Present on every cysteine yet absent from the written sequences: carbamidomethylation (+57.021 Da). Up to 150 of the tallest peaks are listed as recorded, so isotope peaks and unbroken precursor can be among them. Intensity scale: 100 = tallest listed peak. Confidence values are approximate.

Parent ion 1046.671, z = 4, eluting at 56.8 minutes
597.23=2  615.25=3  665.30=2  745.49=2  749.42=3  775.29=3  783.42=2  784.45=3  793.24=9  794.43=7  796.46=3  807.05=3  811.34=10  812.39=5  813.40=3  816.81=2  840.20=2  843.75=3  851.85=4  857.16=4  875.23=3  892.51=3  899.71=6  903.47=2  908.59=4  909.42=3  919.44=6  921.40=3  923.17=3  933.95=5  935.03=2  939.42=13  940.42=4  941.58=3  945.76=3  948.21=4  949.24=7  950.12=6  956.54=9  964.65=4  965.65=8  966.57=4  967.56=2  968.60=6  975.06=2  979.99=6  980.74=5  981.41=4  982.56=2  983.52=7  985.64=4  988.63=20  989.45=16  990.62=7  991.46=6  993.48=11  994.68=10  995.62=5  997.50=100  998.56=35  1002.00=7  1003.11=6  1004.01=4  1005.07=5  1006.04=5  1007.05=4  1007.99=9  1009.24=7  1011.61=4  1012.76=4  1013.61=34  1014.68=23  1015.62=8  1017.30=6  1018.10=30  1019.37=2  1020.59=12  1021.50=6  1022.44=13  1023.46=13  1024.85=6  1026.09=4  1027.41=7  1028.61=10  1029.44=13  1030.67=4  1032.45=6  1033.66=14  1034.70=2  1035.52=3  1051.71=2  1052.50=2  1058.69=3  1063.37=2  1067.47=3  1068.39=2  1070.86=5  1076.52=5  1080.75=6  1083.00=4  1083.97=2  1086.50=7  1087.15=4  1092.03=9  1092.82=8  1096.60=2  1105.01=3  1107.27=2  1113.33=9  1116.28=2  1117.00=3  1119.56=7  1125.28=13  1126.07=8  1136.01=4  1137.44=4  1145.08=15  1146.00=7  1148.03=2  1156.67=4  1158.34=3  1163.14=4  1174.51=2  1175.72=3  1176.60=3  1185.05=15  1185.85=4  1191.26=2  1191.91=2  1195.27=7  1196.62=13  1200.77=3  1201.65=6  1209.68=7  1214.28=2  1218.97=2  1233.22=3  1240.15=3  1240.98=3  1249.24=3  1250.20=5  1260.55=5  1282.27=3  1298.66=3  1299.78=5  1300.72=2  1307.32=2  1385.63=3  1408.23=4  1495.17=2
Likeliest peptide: FTGYQTIQQQS(ph)SSETEGEGGNTADASS(ph)EEEGDRVEDGK, long shot; FTGYQTIQQQSSS(ph)ETEGEGGNTADASS(ph)EEEGDRVEDGK, long shot; FTGYQTIQQQSS(ph)SETEGEGGNTADASS(ph)EEEGDRVEDGK, long shot; FTGYQTIQQQS(ph)SSETEGEGGNTADAS(ph)SEEEGDRVEDGK, long shot
The doubt is over which residue is modified.
Observed mass: 4182.655 Da
Fragment assignments (best match): 597.23: b5; 793.24: b7-H2O; 811.34: b7; 812.39: b7 M+1; 939.42: b8; 940.42: b8 M+1; 997.50: y28^3; 1022.44: precursor-H3PO4^4; 1023.46: y19^2; 1125.28: y31^3; 1145.08: y22^2; 1196.62: y33^3

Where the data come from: Sampled organism(s): Mus musculus. Conditions of this sample: material: hippocampus; time: 9 months of age; extract: TiO2-enriched phosphopeptides. The protease here was trypsin. Acquisition details: instrument LTQ Orbitrap Elite, fragmentation CID. Fragment tolerance: 0.5 m/z.